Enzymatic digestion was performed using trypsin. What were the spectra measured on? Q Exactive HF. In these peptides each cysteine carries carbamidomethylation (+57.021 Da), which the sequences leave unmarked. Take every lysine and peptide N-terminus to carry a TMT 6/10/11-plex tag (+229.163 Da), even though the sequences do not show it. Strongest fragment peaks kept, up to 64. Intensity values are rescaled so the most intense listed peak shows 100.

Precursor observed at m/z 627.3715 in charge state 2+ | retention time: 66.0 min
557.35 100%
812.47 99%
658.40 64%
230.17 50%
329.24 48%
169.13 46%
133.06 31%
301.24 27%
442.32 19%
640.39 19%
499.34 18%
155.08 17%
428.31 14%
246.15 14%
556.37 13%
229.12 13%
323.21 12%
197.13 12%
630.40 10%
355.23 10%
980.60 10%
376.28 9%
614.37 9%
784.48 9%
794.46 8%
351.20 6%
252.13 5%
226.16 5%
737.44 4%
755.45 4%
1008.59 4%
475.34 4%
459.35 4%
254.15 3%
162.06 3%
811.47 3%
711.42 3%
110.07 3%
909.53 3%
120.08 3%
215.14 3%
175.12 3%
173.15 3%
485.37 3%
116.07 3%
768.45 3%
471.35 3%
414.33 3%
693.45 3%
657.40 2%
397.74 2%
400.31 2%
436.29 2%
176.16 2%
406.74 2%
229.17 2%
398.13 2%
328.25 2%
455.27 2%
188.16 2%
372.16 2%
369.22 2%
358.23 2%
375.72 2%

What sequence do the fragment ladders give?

Given a precursor m/z of 627.3715 and a charge of 2+, the neutral mass equals 1252.728 Da.

For the b series, read from the N-terminus and start from a proton (1.007):
b1 329.24: +328.23 = V with the terminal +229.16
b2 442.32: +113.08 = L/I
b3 557.35: +115.03 = D
b4 658.40: +101.05 = T
b5 755.45: +97.05 = P
b6 812.47: +57.02 = G
b7 909.53: +97.06 = P
b8 1008.59: +99.06 = V
Subtracting water and the last b ion from MH+: 227.14 = a gap, perhaps A + R, or L/I + N, or Q + V

Result: VLDTPGPV<227.14>, incomplete where a mass is shown. L is written for L/I.

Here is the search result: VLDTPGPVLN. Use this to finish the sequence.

The gap of 227.14 is LN, calculated 227.127.
Its calculated mass is 1252.723 Da, and the precursor gives 1252.728.

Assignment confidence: confident, 99%
Fragment assignments: 133.06 y1, 246.15 y2, 329.24 b1, 442.32 b2, 557.35 b3, 658.40 b4, 755.45 b5, 812.47 b6, 909.53 b7, 1008.59 b8, 229.12 y2-NH3, 640.39 b4-H2O, 737.44 b5-H2O, 794.46 b6-H2O, 301.24 a1, 414.33 a2, 630.40 a4, 784.48 a6, 980.60 a8, 155.08 int PG, 169.13 int PV-CO, 197.13 int PV, 252.13 int PGP, 254.15 int GPV, 351.20 int PGPV, 230.17 whole tag